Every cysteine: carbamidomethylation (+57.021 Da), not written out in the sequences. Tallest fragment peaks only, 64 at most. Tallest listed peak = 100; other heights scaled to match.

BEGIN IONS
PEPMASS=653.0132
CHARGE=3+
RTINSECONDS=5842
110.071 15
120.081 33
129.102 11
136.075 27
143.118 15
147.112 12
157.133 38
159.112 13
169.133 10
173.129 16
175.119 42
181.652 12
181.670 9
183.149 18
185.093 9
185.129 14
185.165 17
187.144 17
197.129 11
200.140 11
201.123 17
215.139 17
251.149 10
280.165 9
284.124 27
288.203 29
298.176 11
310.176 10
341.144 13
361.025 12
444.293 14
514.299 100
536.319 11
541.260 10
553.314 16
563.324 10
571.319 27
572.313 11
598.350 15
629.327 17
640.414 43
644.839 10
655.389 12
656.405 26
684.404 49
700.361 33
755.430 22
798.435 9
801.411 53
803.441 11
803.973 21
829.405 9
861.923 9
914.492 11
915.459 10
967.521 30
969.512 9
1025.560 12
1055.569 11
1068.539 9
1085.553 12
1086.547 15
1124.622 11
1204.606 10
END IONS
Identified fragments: 175.119 is y1, 288.203 is y2, 514.299 is y4, 629.327 is y5, 700.361 is y6, 801.411 is y7, 914.492 is y8, 1085.553 is y10, 1068.539 is y10-NH3, 798.435 is y15-NH3²⁺, 541.260 is b6-H2O, 284.124 is ADP internal
Peptide matches: {"AGDTTITIVGNLTADPELR": "90%"}
Molecular formula: C83H141N23O31; Explained intensity: 30%; Backbone bonds with an ion: 8 of 18; Observed mass: 1956.018 Da

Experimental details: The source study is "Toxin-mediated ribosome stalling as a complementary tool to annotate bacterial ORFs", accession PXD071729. Origin (species): Mycobacterium tuberculosis H37Rv. Proteins were cut into peptides with trypsin. Instrument = Orbitrap Eclipse.